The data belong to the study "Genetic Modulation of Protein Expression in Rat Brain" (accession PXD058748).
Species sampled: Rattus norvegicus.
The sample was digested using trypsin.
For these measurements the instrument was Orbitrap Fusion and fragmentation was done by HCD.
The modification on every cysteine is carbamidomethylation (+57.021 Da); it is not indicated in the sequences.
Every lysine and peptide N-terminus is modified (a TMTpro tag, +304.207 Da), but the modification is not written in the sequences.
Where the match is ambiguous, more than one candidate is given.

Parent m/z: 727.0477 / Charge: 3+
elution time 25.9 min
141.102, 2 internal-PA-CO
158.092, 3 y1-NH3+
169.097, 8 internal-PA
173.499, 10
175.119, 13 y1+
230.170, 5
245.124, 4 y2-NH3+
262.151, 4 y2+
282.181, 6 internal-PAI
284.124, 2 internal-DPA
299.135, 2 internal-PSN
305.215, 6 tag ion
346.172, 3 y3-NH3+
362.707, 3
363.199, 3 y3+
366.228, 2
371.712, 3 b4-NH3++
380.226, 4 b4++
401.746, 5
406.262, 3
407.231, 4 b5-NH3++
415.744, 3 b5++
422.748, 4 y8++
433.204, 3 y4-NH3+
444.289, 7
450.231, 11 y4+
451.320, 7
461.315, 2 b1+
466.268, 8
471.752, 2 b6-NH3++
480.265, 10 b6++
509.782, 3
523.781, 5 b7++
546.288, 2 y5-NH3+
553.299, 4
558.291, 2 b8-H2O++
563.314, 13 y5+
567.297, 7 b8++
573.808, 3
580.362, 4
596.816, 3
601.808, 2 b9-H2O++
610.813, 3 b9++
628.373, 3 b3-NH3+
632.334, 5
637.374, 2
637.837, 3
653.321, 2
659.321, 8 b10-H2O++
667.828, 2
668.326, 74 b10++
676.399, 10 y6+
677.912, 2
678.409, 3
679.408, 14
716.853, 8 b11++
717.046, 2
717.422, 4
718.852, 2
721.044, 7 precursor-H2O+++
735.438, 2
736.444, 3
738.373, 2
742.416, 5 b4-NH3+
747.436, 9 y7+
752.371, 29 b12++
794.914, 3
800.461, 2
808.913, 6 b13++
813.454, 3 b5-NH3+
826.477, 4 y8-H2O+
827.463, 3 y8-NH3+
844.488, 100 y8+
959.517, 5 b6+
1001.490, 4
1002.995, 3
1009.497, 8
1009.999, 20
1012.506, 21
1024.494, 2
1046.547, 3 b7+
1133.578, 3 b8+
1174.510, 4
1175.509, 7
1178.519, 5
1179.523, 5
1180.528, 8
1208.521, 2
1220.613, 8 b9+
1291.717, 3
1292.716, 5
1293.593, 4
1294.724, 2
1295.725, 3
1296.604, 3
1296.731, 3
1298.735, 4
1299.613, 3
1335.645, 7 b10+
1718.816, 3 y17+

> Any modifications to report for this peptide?
No, there is none to report.

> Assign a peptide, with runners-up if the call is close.
RPSNAESSSDPAILSTSR (prob. 99%)